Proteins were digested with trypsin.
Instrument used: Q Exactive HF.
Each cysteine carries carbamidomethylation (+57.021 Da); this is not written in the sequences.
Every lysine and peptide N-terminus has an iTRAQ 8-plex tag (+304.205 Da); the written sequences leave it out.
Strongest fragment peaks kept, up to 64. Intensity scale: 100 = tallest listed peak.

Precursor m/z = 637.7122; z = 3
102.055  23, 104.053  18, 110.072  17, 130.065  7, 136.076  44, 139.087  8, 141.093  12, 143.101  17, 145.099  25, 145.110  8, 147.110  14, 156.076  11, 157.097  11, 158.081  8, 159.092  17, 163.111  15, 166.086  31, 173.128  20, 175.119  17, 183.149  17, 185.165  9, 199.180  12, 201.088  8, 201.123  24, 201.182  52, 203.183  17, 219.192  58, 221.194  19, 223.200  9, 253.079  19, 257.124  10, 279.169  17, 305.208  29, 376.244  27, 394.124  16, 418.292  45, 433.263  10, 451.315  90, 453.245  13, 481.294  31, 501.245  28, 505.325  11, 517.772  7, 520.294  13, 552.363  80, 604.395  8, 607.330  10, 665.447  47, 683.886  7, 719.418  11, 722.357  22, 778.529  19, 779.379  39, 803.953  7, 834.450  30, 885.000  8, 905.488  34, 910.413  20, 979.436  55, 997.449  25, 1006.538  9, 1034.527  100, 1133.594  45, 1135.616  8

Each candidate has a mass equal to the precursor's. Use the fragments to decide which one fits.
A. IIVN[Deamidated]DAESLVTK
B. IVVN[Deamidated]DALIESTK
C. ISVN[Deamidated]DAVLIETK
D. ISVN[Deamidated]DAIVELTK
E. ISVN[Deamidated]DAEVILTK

Which one? E, ISVN[Deamidated]DAEVILTK.

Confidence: very high
Marked peaks: 102.055 (imm(E)); 418.292 (b1); 451.315 (y1); 505.325 (b2); 552.363 (y2); 604.395 (b3); 665.447 (y3); 719.418 (b4); 778.529 (y4); 834.450 (b5); 905.488 (b6); 1006.538 (a7); 1034.527 (b7); 1133.594 (b8)